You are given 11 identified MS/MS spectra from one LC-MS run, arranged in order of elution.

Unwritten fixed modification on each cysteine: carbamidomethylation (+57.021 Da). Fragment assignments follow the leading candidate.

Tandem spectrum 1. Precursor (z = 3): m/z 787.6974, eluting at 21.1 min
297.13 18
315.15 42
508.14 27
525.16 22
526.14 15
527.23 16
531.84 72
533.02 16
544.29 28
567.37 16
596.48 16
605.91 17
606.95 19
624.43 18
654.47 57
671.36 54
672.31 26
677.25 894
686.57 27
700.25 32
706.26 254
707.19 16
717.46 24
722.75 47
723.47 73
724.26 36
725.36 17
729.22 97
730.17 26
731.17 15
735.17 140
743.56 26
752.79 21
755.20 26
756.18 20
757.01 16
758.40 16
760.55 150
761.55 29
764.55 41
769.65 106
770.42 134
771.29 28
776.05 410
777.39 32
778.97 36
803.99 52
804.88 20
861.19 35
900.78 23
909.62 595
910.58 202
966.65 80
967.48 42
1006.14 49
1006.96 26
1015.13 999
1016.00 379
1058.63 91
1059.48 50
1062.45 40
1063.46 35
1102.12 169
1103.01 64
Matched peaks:
1062.45,y10
654.47,y13++ +SSA
760.55,y15++ +PD
803.99,y16++ +S
909.62,y18++ +PN
966.65,y19++ +N
1015.13,y20++ +P
677.25,y20+++
1058.63,y21++ +S
706.26,y21+++
1102.12,y22++ +S
735.17,y22+++
544.29,b6
755.20,b8 +PN
729.22,y22-H2O+++
315.15,b4-H2O
Putative peptide: SASSPNPNSPDSSAPSSSEKVNSK [near certain]
Intensity explained: 60%
Bonds covered: 9 of 23
Residues whose order the peaks leave open: S1-A2, P7-N8, P10-D11, S12-A14, P15-K24

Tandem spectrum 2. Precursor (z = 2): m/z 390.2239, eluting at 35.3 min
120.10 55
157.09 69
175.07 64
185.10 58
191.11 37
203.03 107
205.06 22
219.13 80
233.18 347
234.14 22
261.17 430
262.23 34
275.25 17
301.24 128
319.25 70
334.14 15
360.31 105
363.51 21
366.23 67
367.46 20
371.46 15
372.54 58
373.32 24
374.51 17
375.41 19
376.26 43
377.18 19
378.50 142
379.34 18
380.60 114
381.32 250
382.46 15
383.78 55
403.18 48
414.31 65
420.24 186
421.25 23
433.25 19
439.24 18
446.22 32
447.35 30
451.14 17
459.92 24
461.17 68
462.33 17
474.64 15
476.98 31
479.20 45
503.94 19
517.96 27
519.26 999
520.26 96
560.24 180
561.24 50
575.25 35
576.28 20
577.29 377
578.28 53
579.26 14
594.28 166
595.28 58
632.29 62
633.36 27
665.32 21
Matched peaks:
175.07,y1 +R
319.25,y3 +GS
420.24,y4 +T
519.26,y5 +V
632.29,y6 +L
261.17,b2 +FL
360.31,b3 +V
461.17,b4 +T
157.09,y1-H2O
301.24,y3-H2O
403.18,y4-NH3
233.18,a2
381.32,prec-H2O++
421.25,y4 13C
462.33,b4 13C
520.26,y5 13C
633.36,y6 13C
Putative peptide: FLVTGSR [very likely]
Intensity explained: 55%
Bonds covered: 5 of 6
Residues whose order the peaks leave open: G5-S6

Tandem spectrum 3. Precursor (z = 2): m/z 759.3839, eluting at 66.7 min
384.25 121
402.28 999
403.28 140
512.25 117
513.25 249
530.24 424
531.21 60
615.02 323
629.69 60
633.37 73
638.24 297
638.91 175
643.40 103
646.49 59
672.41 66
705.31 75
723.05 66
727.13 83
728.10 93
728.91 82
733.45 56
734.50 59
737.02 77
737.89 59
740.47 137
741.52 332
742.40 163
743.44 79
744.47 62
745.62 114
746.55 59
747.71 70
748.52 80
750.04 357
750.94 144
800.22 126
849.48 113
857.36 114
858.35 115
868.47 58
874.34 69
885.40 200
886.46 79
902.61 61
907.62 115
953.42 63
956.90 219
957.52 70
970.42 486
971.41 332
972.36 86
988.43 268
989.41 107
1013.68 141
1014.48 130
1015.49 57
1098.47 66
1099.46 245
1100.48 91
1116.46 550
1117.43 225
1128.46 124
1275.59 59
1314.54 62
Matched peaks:
402.28,y4
530.24,y5 +Q
643.40,y6 +I
885.40,y8 +QN
1014.48,y9 +E
1128.46,y10 +N
1275.59,y11 +F
638.24,y11++
633.37,b5
988.43,b8 +QNI
1116.46,b9 +Q
1314.54,b11 +PT
384.25,y4-H2O
512.25,y5-H2O
513.25,y5-NH3
868.47,y8-NH3
857.36,b7-H2O
858.35,b7-NH3
970.42,b8-H2O
1098.47,b9-H2O
1099.46,b9-NH3
750.04,prec-H2O++
403.28,y4 13C
531.21,y5 13C
886.46,y8 13C
971.41,b8-H2O 13C
989.41,b8 13C
1015.49,y9 13C
1100.48,b9-NH3 13C
1117.43,b9 13C
Putative peptide: EIFNEQNIQPTGK [near certain]
Intensity explained: 63%
Bonds covered: 8 of 12
Residues whose order the peaks leave open: E1-I2, Q6-N7, P10-T11, G12-K13

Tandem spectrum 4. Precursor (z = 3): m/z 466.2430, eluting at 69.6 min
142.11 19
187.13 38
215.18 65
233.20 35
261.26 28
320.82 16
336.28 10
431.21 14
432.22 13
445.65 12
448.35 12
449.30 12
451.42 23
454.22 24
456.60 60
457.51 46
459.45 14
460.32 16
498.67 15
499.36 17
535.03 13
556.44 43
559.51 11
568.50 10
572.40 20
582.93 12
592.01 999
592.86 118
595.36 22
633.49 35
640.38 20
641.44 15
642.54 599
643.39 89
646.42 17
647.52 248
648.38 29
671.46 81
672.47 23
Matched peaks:
556.44,y9++
592.01,y10++ +A
642.54,y11++ +T
215.18,b2 +IT
633.49,y11-H2O++
187.13,a2
Putative peptide: ITADNLEAMYKK [very likely]
Intensity explained: 61%
Bonds covered: 3 of 11
Residues whose order the peaks leave open: D4-K12

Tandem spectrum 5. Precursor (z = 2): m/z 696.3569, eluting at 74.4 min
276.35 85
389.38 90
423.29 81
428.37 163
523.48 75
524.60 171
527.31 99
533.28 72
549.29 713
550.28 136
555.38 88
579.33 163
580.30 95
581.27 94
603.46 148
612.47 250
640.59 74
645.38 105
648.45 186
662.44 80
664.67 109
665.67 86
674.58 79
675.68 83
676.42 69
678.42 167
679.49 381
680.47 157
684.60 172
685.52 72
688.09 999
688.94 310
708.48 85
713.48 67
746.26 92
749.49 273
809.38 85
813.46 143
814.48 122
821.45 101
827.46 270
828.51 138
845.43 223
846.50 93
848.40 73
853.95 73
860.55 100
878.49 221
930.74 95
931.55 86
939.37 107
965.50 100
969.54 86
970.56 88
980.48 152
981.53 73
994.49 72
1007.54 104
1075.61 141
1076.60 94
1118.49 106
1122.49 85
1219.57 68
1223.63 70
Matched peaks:
423.29,y3 +EM(ox)K
579.33,y5 +GV
708.48,y6 +E
821.45,y7 +L
684.60,b7
813.46,b8 +E
969.54,b10 +GV
1075.61,y10-NH3
685.52,b7 13C
1076.60,y10-NH3 13C
Putative peptide: AVEVTALEGVEM(ox)K [very likely]
Intensity explained: 12%
Bonds covered: 4 of 12
Residues whose order the peaks leave open: A1-A6, G9-V10, E11-K13

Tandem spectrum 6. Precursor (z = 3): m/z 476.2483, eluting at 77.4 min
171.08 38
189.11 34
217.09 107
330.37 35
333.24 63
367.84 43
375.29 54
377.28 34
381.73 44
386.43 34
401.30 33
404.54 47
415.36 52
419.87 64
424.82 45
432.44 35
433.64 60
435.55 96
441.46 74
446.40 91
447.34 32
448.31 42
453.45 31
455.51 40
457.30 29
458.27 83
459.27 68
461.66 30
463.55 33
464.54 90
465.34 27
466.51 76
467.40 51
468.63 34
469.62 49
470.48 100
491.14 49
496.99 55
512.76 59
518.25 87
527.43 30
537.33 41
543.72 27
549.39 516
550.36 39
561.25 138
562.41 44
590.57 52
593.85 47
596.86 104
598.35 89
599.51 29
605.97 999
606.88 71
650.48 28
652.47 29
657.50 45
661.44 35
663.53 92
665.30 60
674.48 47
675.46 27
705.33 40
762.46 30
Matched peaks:
375.29,y3 +LSR
446.40,y4 +A
561.25,y5 +D
674.48,y6 +L
549.39,y10++
605.97,y11++ +I
663.53,y12++ +D
217.09,b2 +TD
596.86,y11-H2O++
189.11,a2
470.48,prec-H2O+++
447.34,y4 13C
562.41,y5 13C
675.46,y6 13C
Putative peptide: TDISQHALDALSR [near certain]
Intensity explained: 50%
Bonds covered: 7 of 12
Residues whose order the peaks leave open: S4-A7, L11-R13

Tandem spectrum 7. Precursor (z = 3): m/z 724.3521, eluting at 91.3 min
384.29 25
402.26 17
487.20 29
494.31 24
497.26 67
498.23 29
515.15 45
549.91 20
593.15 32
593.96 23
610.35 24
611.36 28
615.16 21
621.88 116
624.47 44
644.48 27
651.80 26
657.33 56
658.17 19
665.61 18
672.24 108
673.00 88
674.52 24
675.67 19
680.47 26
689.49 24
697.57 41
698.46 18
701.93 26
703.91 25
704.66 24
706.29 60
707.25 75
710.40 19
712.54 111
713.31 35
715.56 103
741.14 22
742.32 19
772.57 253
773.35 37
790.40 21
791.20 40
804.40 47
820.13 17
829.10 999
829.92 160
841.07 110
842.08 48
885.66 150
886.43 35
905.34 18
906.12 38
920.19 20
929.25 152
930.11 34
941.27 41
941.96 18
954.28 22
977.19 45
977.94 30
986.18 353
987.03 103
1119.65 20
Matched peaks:
593.15,y10++
621.88,y11++ +G
672.24,y12++ +T
772.57,y14++ +SL
829.10,y15++ +I
885.66,y16++ +I
986.18,y18++ +NS
515.15,b5
929.25,b9 or y17++
Putative peptide: AENSIISLTGSNPLHDEAM(ox)R [very likely]
Intensity explained: 51%
Bonds covered: 7 of 19
Residues whose order the peaks leave open: A1-E2, N3-S4, S7-L8, S11-R20

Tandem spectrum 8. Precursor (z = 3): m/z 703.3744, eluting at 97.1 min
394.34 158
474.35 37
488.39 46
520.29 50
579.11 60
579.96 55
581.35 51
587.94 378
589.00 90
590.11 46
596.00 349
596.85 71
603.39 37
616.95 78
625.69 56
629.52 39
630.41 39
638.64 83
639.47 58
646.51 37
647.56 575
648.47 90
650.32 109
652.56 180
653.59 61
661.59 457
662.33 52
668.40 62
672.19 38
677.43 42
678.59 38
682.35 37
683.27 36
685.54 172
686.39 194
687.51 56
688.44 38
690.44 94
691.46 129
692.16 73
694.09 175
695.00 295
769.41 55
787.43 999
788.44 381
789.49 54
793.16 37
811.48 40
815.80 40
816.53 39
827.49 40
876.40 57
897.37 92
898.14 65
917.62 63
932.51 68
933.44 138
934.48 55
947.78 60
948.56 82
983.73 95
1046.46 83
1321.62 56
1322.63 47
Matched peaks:
488.39,y4
603.39,y5 +D
690.44,y6 +S
787.43,y7 +P
394.34,y7++
638.64,y11++
695.00,y12++ +L
897.37,y15++ +YQN
983.73,y17++ +AT
932.51,b9
1046.46,b10 +N
587.94,b11++ +K
1321.62,b12 +F
661.59,b12++
769.41,y7-H2O
652.56,b12-H2O++
788.44,y7 13C
1322.63,b12 13C
Putative peptide: AAATYQNLVNKFPSDITVR [near certain]
Intensity explained: 48%
Bonds covered: 11 of 18
Residues whose order the peaks leave open: A3-T4, Y5-N7, I16-R19

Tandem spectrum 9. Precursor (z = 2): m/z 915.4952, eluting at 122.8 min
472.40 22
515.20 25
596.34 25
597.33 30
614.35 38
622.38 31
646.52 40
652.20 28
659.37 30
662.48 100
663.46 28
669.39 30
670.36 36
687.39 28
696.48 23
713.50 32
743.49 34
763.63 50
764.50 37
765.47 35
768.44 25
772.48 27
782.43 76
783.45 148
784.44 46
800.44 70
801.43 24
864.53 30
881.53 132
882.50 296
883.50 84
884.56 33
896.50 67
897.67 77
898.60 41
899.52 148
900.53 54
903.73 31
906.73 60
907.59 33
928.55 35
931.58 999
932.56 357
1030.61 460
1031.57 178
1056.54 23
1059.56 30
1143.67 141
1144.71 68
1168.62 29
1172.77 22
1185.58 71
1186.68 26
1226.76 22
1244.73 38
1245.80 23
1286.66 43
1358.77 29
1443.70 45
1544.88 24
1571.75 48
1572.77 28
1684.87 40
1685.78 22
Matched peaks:
662.48,y6
763.63,y7 +T
931.58,y9 +PA
1030.61,y10 +V
1143.67,y11 +I
1244.73,y12 +T
1358.77,y13 +N
1544.88,y15 +AD
472.40,b4
687.39,b6 +NT
800.44,b7 +I
899.52,b8 +V
1168.62,b11 +PAT
1226.76,y12-H2O
669.39,b6-H2O
670.36,b6-NH3
782.43,b7-H2O
783.45,b7-NH3
881.53,b8-H2O
882.50,b8-NH3
659.37,a6
772.48,a7
663.46,y6 13C
784.44,b7-NH3 13C
801.43,b7 13C
883.50,b8-NH3 13C
900.53,b8 13C
932.56,y9 13C
1031.57,y10 13C
1144.71,y11 13C
1245.80,y12 13C
Putative peptide: WVADNTIVPATPLFSAK [near certain]
Intensity explained: 76%
Bonds covered: 8 of 16
Residues whose order the peaks leave open: W1-V2, A3-D4, P9-A10, P12-K17

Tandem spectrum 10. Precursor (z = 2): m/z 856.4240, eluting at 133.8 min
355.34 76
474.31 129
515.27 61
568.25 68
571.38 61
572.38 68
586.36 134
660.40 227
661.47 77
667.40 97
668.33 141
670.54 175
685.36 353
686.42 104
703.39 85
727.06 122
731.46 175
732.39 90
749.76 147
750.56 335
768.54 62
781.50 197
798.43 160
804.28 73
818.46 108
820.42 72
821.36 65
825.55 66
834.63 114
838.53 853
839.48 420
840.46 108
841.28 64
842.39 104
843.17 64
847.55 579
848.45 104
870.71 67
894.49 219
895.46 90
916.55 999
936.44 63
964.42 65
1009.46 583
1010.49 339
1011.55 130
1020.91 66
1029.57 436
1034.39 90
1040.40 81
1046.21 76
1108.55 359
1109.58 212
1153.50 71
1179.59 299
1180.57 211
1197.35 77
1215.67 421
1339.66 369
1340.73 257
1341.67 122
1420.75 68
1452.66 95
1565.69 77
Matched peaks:
474.31,y4
660.40,y5 +W
731.46,y6 +A
894.49,y7 +Y
1009.46,y8 +D
1108.55,y9 +V
1179.59,y10 +A
1339.66,y11 +C
670.54,y11++
727.06,y12++ +I
703.39,b7
818.46,b8 +D
1565.69,b14
768.54,y13-H2O++
355.34,b4-H2O
515.27,b5-H2O
586.36,b6-H2O
685.36,b7-H2O
964.42,b9-NH3
1034.39,b10-H2O
1452.66,b13 or y12
847.55,prec-H2O++
661.47,y5 13C
686.42,b7-H2O 13C
732.39,y6 13C
895.46,y7 13C
1010.49,y8 13C
1109.58,y9 13C
1180.57,y10 13C
1340.73,y11 13C
Putative peptide: TGTICAVDYAWDVLK [near certain]
Intensity explained: 49%
Bonds covered: 10 of 14
Residues whose order the peaks leave open: T1-T3, D12-L14

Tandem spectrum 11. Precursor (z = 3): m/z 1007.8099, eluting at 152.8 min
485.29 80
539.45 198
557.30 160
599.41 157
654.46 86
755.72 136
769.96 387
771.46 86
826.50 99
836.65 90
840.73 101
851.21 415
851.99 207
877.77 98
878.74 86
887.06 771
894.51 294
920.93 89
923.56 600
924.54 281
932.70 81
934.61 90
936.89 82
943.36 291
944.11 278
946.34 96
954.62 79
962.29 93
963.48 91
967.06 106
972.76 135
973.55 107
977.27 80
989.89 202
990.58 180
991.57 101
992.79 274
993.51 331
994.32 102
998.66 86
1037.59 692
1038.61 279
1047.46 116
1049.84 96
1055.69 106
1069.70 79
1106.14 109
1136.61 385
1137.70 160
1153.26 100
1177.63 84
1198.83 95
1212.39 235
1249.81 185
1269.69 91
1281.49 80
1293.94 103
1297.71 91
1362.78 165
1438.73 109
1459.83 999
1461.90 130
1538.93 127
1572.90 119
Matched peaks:
599.41,y5
826.50,y8 +AGV
923.56,y9 +P
1037.59,y10 +N
1136.61,y11 +V
1249.81,y12 +L
485.29,b5
769.96,b15++
851.21,b16++ +Y
887.06,b17++ +A
1212.39,b24++
1293.94,b25++ +Y
977.27,y19-H2O++
934.61,b18-H2O++
924.54,y9 13C
1038.61,y10 13C
1137.70,y11 13C
Putative peptide: NAEAVGDSCM(ox)M(ox)VGALYALVNPAGVYFAAK [very likely]
Intensity explained: 42%
Bonds covered: 10 of 28
Residues whose order the peaks leave open: N1-V5, G6-L15, A22-V24, F26-K29

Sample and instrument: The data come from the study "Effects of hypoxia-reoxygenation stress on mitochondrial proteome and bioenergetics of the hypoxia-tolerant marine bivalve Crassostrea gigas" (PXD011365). Sample origin: Magallana gigas. The study asks how hypoxia-reoxygenation stress changes mitochondrial function and the mitochondrial proteome and phosphoproteome of the hypoxia-tolerant Pacific oyster. Gill mitochondria from oysters exposed to normoxia (control), 24 h hypoxia, or hypoxia followed by 1 h reoxygenation were analysed. Total mitochondrial proteome (n=3 per condition) and phosphoprotein-enriched fractions (n=5 per condition) were measured. Recorded for this sample: material: gill mitochondria; extract: phosphoprotein-enriched mitochondrial proteins. Enzyme: trypsin. Which fragmentation method? CID. Fragments were measured at unit resolution, so match them within 0.5 m/z.